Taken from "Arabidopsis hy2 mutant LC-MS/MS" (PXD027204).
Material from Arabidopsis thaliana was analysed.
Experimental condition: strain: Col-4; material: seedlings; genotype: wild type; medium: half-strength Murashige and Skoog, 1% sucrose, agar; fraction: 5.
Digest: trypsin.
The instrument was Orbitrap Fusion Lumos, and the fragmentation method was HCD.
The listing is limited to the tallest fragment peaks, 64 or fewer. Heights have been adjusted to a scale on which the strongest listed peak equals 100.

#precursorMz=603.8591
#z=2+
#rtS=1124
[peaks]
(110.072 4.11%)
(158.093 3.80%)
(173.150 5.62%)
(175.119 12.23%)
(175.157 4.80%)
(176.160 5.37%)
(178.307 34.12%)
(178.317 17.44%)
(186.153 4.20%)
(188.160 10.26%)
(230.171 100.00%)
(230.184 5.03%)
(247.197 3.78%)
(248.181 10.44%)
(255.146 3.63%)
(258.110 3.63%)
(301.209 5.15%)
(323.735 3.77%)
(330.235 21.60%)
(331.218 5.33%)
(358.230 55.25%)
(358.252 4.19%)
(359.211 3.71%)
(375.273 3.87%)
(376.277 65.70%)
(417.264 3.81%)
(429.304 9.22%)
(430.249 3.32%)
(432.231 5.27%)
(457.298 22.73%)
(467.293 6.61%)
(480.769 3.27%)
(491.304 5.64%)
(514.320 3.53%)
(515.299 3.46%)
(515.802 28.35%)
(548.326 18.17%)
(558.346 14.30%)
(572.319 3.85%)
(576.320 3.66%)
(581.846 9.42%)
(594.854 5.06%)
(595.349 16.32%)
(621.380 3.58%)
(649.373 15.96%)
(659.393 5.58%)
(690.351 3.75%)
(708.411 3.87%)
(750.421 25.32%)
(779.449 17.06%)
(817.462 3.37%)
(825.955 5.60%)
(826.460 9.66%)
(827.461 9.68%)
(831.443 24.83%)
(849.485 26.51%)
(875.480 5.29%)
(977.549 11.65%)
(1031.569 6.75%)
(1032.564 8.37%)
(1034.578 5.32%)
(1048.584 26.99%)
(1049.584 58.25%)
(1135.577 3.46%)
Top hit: [TMT6plex]-QVTTGDK[TMT6plex]
Certainty: 99%
Mods: a TMT 6/10/11-plex tag on the N-terminus and a TMT 6/10/11-plex tag on K7 | Matched intensity: 51% | Bonds covered: 6 of 6 | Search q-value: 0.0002 | Observed mass: 1205.704 Da | Residues the ladder does not order: none
Labelled peaks:
tag ion: 230.171
a1: 330.235
b1: 358.230
y1: 376.277
a2: 429.304
b2: 457.298
y2: 491.304
y3: 548.326
b3: 558.346
prec-H2O 2+: 594.854
prec-NH3 2+: 595.349
y4: 649.373
b4: 659.393
y5: 750.421
b6: 831.443
y6: 849.485